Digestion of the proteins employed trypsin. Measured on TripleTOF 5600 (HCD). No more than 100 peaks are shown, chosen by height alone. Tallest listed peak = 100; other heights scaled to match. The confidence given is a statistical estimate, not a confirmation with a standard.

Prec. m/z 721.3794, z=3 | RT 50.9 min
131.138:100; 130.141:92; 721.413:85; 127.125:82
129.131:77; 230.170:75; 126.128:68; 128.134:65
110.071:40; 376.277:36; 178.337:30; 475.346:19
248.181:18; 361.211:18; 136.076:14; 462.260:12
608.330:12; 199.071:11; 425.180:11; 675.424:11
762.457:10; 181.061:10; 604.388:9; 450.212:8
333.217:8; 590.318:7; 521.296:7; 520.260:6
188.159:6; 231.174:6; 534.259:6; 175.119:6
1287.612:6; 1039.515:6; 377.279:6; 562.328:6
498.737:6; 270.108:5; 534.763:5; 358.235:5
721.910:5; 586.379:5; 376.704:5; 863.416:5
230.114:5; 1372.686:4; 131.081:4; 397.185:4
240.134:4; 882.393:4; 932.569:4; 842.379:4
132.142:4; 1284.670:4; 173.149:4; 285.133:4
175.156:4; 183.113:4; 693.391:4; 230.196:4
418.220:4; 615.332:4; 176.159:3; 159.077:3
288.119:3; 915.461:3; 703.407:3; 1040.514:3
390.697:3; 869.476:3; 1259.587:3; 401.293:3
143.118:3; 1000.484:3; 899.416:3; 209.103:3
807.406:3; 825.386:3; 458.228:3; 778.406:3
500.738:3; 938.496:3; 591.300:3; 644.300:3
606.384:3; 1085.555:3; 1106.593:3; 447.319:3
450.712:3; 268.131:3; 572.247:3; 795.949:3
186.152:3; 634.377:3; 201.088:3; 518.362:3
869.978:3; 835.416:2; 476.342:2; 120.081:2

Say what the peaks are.
376.277 [y1+], 475.346 [y2+], 604.388 [y3+], 675.424 [y4+], 762.457 [y5+], 932.569 [y7+], 795.949 [y13++], 869.476 [y14++], 288.119 [b3+], 425.180 [b4+], 572.247 [b5+], 899.416 [b8+], 450.212 [b8++], 498.737 [b9++], 534.259 [b10++], 644.300 [b12++], 586.379 [y3-H2O+], 199.071 [b2-H2O+], 270.108 [b3-H2O+], 882.393 [b8-NH3+], 397.185 [a4+], 418.220 [internal-FNR], 110.071 [imm. H], 120.081 [imm. F], 136.076 [imm. Y], 230.170 [whole tag], 126.128 [reporter ion], 127.125 [reporter ion], 128.134 [reporter ion], 129.131 [reporter ion], 130.141 [reporter ion], 131.138 [reporter ion], 132.142 [reporter ion isotope], 231.174 [whole tag isotope], 377.279 [y1+ isotope], 450.712 [b8++ isotope], 534.763 [b10++ isotope], 869.978 [y14++ isotope]

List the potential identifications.
[+42.0106]-SSAHFNRGPAYGLSAEVK[+229.1629]
Assignment confidence: 99%

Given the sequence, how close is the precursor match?
The calculated m/z equals 721.3779; accordingly, the error equals +2.1 ppm.

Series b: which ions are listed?
b3, b4, b5, b8, b9, b10 and b12.

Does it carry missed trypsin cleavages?
Missed cleavage count: 1; located after R7.